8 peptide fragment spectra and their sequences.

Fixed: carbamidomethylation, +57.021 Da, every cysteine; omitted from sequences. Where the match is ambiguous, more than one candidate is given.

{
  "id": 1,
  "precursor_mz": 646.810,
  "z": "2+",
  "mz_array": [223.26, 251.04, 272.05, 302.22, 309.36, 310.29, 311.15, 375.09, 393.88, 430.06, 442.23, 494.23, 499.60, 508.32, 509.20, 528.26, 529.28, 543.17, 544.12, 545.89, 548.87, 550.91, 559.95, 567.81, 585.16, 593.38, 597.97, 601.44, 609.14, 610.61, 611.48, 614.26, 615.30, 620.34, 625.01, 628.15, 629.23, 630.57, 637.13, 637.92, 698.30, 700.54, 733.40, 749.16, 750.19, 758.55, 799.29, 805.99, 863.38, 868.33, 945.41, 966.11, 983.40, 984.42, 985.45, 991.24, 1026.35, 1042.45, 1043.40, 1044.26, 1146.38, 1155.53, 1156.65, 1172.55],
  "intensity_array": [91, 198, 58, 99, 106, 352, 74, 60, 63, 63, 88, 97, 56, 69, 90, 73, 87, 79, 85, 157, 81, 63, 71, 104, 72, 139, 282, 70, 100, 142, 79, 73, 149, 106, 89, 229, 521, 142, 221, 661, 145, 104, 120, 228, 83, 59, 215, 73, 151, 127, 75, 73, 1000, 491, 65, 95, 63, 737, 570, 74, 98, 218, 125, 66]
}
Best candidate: HINETSSVDYK [0.99]
Fragment annotation: b9 = 983.40 | y9 = 1042.45 | precursor-18(2+) = 637.92 | y9 M+1 = 1043.40 | b9 M+1 = 984.42 | y2 = 310.29 | y10 = 1155.53 | y7 = 799.29 | b2 = 251.04 | y6 = 698.30 | b8 = 868.33 | y10 M+1 = 1156.65 | b10 = 1146.38 | b4 = 494.23 | a2 = 223.26

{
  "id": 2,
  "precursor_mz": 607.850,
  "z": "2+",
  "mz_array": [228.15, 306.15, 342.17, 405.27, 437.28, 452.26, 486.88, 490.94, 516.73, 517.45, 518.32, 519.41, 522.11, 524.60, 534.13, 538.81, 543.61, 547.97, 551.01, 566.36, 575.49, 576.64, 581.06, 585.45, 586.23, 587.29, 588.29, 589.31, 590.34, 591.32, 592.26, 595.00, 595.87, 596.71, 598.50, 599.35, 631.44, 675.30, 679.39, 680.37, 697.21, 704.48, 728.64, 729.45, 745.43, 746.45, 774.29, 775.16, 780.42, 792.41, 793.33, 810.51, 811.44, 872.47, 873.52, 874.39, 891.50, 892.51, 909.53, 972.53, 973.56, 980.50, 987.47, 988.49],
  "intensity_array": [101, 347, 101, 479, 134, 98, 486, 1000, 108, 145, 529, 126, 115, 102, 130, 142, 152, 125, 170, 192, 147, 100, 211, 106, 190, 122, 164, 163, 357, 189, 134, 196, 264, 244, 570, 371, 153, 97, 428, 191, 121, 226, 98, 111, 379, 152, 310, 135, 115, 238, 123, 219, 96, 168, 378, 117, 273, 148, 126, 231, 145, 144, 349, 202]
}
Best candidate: EIVQNLLVMR [0.99]
Fragment annotation: precursor-18(2+) = 598.50 | y4 = 518.32 | y8(2+) = 486.88 | y3 = 405.27 | b6-18 = 679.39 | y6 = 745.43 | y7 = 873.52 | y2 = 306.15 | b8-18 = 891.50 | b7-18 = 792.41 | y8 = 972.53 | b7 = 810.51 | b5-18 = 566.36 | y5 = 631.44 | y6 M+1 = 746.45 | y8 M+1 = 973.56 | y7(2+) = 437.28 | y4 M+1 = 519.41 | b8 = 909.53 | b7-18 M+1 = 793.33 | y7 M+1 = 874.39 | b3 = 342.17 | b4-18 = 452.26 | b7 M+1 = 811.44

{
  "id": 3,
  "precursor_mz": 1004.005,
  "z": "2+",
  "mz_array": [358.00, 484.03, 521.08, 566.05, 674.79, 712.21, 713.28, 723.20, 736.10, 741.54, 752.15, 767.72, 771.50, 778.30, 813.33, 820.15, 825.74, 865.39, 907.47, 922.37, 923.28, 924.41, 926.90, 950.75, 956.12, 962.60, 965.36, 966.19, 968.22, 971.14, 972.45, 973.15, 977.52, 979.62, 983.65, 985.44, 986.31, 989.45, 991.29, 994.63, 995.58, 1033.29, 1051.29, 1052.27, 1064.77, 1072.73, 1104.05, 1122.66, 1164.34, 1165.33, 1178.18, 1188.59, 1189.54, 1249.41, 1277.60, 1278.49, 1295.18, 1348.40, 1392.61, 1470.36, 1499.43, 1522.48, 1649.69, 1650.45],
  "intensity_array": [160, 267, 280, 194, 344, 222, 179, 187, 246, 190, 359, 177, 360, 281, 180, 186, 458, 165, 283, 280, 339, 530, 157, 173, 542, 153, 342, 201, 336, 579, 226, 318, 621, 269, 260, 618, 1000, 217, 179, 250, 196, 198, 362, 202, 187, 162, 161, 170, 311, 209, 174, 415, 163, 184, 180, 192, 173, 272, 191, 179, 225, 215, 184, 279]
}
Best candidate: EIDDADALIEGIHEKPGGK [0.99]
Fragment annotation: b9 = 956.12 | y16(2+) or b15(2+) = 825.74 | y10 = 1051.29 | y7 = 752.15 | y13(2+) = 674.79 | y11 = 1164.34 | y9 = 922.37 | y13 = 1348.40 | precursor-18(2+) = 994.63 | b7-18 = 712.21 | y11 M+1 = 1165.33 | y10 M+1 = 1052.27 | y10-18 = 1033.29 | b13 = 1392.61 | y16 or b15 = 1649.69 | y12 = 1277.60 | y15(2+) = 767.72 | y8 = 865.39 | y4 or b3 = 358.00

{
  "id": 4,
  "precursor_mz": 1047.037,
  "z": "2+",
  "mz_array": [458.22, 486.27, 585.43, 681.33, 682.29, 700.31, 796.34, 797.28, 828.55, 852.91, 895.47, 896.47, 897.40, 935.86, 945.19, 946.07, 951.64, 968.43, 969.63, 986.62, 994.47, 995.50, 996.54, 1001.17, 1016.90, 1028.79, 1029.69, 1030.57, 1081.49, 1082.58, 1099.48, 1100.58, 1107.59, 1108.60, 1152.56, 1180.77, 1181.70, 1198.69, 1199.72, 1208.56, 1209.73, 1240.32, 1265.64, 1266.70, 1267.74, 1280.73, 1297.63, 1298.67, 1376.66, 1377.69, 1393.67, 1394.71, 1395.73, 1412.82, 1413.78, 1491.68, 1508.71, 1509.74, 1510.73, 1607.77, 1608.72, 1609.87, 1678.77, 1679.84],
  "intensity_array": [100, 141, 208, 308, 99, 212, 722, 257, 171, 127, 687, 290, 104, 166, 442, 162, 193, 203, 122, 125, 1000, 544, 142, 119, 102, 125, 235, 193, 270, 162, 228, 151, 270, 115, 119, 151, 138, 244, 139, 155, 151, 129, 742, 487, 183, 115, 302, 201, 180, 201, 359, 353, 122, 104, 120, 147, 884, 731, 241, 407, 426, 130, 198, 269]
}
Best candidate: FGPLAVDQGTIVVDNSSAFR [0.99]
Fragment annotation: y9 = 994.47 | y14 = 1508.71 | y12 = 1265.64 | y14 M+1 = 1509.74 | y7 = 796.34 | y8 = 895.47 | y9 M+1 = 995.50 | y12 M+1 = 1266.70 | y18(2+) = 945.19 | y15 M+1 = 1608.72 | y15 = 1607.77 | y13 = 1393.67 | y13 M+1 = 1394.71 | y6 = 681.33 | b13 = 1297.63 | b11-18 = 1081.49 | y10 = 1107.59 | y7 M+1 = 797.28 | b12 = 1198.69 | b11 = 1099.48 | b7 = 700.31 | b6 = 585.43 | b10-18 = 968.43 | b13 M+1 = 1298.67 | y16 = 1678.77 | y13-17 = 1376.66 | b8 = 828.55 | y11 = 1208.56 | b11 M+1 = 1100.58 | y14-17 = 1491.68 | b5 = 486.27 | b12 M+1 = 1199.72 | b10 = 986.62 | b10-18 M+1 = 969.63 | b13-17 = 1280.73 | y10 M+1 = 1108.60 | b14 = 1412.82 | a5 = 458.22

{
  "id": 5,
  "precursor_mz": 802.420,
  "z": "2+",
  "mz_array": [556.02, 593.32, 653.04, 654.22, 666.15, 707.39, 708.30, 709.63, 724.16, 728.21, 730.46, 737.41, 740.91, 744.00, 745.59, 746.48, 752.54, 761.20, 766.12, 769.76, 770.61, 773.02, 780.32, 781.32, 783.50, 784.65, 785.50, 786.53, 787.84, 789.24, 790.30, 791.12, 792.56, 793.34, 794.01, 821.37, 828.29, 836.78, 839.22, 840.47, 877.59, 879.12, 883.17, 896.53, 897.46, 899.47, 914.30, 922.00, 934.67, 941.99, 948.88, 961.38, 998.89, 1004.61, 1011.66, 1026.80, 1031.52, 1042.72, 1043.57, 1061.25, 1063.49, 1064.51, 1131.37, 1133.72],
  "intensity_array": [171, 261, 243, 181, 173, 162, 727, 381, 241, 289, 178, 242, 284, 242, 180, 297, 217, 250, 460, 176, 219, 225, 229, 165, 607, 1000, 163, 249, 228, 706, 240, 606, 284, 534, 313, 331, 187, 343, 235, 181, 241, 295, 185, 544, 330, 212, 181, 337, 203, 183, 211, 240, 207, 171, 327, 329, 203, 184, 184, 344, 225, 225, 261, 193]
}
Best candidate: AENLLELLDGNQFK [0.90]
Fragment annotation: y6 = 708.30 | b7 = 783.50 | b8 = 896.53 | precursor-18(2+) = 793.34 | y7 = 821.37 | b8 M+1 = 897.46 | b9 = 1011.66 | y5 = 593.32 | y9 = 1063.49 | y8 = 934.67

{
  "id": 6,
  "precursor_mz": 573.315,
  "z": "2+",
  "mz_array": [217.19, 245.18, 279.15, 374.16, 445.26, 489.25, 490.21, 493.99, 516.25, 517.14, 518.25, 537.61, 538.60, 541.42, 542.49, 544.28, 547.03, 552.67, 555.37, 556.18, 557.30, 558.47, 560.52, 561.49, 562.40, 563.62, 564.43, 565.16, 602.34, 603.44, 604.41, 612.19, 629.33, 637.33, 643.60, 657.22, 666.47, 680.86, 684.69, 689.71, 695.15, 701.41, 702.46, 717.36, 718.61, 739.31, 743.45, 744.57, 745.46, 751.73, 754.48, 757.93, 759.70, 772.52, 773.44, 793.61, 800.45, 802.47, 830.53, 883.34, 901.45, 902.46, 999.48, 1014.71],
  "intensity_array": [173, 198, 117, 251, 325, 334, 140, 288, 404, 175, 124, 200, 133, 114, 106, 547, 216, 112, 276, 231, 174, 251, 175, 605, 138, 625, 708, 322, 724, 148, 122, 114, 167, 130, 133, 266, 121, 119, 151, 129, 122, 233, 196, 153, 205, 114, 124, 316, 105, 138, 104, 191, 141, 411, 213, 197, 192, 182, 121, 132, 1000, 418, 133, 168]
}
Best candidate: MLEAVLDNLK [0.99]
Fragment annotation: y8 = 901.45 | y5 = 602.34 | precursor-18(2+) = 564.43 | b5 = 544.28 | y8 M+1 = 902.46 | y7 = 772.52 | y4 = 489.25 | b4 = 445.26 | b3 or y3 = 374.16 | y6 = 701.41 | y7 M+1 = 773.44 | b2 = 245.18 | a2 = 217.19 | y9 = 1014.71 | y5 M+1 = 603.44 | y4 M+1 = 490.21 | b9 = 999.48

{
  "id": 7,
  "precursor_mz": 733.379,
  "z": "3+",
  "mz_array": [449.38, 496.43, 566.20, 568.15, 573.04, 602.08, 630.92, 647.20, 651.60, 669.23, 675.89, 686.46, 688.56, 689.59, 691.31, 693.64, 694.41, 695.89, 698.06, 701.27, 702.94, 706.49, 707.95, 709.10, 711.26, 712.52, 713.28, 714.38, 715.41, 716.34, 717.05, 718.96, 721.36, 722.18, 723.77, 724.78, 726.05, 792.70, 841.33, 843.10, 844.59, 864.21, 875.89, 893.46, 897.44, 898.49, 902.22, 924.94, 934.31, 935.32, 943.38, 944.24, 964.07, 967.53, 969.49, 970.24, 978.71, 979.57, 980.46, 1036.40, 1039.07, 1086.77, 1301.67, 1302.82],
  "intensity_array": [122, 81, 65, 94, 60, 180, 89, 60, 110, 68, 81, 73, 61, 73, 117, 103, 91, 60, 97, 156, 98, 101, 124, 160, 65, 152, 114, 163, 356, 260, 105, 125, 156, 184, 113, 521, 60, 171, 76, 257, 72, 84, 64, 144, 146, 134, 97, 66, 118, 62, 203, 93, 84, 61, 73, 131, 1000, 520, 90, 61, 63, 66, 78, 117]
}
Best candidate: NQATVTVVHSYTPNPAEITR [0.90]
Fragment annotation: y18(2+) = 978.71 | y15(2+) = 843.10 | y17(2+) = 943.38 | y14(2+) = 792.70 | b7 = 714.38 | y8 = 897.44 | y8(2+) = 449.38 | b12(2+) = 651.60 | y12(2+) = 693.64 | b12 = 1301.67 | y6 = 686.46 | y18-18(2+) = 969.49

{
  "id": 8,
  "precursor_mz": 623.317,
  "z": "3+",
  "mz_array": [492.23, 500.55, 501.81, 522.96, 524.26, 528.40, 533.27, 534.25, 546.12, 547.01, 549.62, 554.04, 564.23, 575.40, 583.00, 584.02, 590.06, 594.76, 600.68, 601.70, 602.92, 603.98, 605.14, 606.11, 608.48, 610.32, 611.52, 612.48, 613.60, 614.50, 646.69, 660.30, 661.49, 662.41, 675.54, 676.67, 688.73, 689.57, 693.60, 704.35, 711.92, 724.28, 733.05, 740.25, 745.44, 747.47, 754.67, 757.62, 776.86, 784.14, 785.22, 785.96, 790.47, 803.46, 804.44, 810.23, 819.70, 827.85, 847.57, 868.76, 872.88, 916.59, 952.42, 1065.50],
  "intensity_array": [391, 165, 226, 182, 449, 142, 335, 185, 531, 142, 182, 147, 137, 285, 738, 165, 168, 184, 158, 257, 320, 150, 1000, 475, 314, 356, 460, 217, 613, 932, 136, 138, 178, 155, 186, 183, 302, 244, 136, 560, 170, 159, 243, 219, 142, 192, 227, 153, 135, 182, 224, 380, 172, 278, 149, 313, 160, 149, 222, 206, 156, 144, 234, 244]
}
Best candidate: MVEAASSEFIVVIDETK [0.99]
Fragment annotation: b11(2+) = 583.00 | y6 = 704.35 | b10-18(2+) = 524.26 | y4 = 492.23 | b10(2+) = 533.27 | b13(2+) = 688.73 | y7 = 803.46 | b10 = 1065.50 | b9 = 952.42 | y15(2+) = 819.70 | y7 M+1 = 804.44 | y8 = 916.59

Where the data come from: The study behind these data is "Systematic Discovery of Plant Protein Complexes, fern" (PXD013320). The analysed material came from Ceratopteris richardii. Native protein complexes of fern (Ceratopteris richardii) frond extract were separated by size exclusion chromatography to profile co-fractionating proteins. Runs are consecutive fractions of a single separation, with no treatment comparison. Proteins were digested with trypsin. Spectra from Orbitrap Fusion. Expect fragment mass errors of up to 0.5 m/z.